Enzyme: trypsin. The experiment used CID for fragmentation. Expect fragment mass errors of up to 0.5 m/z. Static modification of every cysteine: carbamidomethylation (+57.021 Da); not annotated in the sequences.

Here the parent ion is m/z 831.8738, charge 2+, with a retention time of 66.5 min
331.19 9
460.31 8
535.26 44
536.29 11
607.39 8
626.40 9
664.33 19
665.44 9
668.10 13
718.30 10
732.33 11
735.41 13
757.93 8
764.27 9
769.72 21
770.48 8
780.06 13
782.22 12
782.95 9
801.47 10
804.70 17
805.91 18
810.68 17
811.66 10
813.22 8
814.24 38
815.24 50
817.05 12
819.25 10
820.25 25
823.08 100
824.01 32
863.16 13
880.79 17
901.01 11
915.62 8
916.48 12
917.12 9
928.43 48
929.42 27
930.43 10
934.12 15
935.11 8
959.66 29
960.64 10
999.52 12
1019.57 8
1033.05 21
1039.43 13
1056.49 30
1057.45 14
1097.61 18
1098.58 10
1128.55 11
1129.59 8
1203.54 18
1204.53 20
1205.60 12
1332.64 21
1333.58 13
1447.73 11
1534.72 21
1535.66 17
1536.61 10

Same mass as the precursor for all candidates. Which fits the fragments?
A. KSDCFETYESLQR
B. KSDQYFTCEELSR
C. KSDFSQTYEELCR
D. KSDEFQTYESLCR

D, i.e. KSDEFQTYESLCR.

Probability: 0.99
Ion assignments: 535.26 y4; 664.33 y5; 928.43 y7; 1056.49 y8; 1203.54 y9; 1332.64 y10; 1447.73 y11; 1534.72 y12; 331.19 b3; 460.31 b4; 607.39 b5; 735.41 b6; 999.52 b8; 1128.55 b9; 1039.43 y8-17; 718.30 b6-17; 823.08 p-18^2; 536.29 y4 iso1; 665.44 y5 iso1; 929.42 y7 iso1; 1057.45 y8 iso1; 1129.59 b9 iso1; 1333.58 y10 iso1; 1535.66 y12 iso1